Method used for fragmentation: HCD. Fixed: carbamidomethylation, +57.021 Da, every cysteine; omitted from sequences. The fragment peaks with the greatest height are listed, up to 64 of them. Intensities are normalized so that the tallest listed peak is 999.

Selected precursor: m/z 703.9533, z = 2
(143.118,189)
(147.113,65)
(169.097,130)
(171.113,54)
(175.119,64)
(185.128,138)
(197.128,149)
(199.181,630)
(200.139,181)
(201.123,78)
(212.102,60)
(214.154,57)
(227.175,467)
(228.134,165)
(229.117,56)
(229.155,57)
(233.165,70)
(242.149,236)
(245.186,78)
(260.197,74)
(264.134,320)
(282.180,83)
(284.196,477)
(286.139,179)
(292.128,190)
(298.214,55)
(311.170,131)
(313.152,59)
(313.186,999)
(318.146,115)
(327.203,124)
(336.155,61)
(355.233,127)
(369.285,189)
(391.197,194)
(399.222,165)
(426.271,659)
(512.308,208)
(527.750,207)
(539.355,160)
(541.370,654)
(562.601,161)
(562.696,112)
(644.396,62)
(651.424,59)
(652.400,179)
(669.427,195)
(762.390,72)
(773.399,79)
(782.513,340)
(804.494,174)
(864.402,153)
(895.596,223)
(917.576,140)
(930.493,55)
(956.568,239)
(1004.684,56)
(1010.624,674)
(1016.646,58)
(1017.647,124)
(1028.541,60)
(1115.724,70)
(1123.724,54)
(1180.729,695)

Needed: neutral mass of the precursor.
Using (m/z − 1.00728) × 2, the mass is 1405.892 Da.

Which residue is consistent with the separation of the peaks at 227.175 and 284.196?
The distance between the peaks is 57.021, which fits the residue mass of glycine (G), 57.021.

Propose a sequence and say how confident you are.
LLGIDILQPAIIK [99%]

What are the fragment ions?
  1180.729 y_11
  1010.624 y_9
  541.370 y_5
  199.181 a_2
  284.196 b_3
  227.175 b_2
  782.513 y_7
  895.596 y_8
  512.308 b_5
  669.427 y_6
  652.400 y_6-NH3
  286.139 int. GID
  399.222 int. LGID
  355.233 int. ILQ
  282.180 int. PAI
  260.197 y_2
  147.113 y_1
  298.214 int. AII